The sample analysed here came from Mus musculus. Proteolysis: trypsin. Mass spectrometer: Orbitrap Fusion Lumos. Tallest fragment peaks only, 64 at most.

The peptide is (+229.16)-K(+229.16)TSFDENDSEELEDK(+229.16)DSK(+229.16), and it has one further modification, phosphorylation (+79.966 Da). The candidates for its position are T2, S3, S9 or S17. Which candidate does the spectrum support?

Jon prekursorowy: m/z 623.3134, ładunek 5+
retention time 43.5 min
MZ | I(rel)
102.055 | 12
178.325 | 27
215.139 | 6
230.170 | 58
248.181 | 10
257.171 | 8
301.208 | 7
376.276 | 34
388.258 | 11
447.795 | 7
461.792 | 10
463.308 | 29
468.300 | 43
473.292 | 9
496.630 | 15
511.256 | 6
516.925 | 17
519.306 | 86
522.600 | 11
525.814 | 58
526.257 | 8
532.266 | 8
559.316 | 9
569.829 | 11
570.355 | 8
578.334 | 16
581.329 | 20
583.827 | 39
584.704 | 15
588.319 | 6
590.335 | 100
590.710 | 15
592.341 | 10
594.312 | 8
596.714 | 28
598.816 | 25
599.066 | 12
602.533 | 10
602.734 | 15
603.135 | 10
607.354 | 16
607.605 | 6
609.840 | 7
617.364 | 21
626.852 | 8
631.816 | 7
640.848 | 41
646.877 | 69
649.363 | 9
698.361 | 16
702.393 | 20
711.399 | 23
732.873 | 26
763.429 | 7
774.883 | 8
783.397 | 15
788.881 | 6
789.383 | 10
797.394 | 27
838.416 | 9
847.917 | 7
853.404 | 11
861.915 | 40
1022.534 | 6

(+229.16)-K(+229.16)TSFDENDS(+79.97)EELEDK(+229.16)DSK(+229.16), modified at S9. The modification must be on S9, not on S3, to fit b5^2 at 519.306, b6^2 at 583.827 and b7^2 at 640.848. On the basis of b5^2 at 519.306, b6^2 at 583.827 and b7^2 at 640.848, the site that fits is S9, not T2. S9 fits y5^2 at 525.814, y6^2 at 590.335 and y7^2 at 646.877; the alternative, S17, fails to.

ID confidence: 0.99
Fragment matches:
imm. E	102.055
whole tag	230.170
y1	376.276
b3^2	388.258
b4^2	461.792
y2	463.308
y4^2	468.300
internal DK(+229.16)	473.292
b5^2	519.306
y5^2	525.814
y3	578.334
y6-18^2	581.329
b6^2	583.827
internal DK(+229.16)D	588.319
y6^2	590.335
b7^2	640.848
y7^2	646.877
b8^2	698.361
y8-18^2	702.393
y8^2	711.399
b9-98^2	732.873
b10-98^2	797.394
b11-98^2	861.915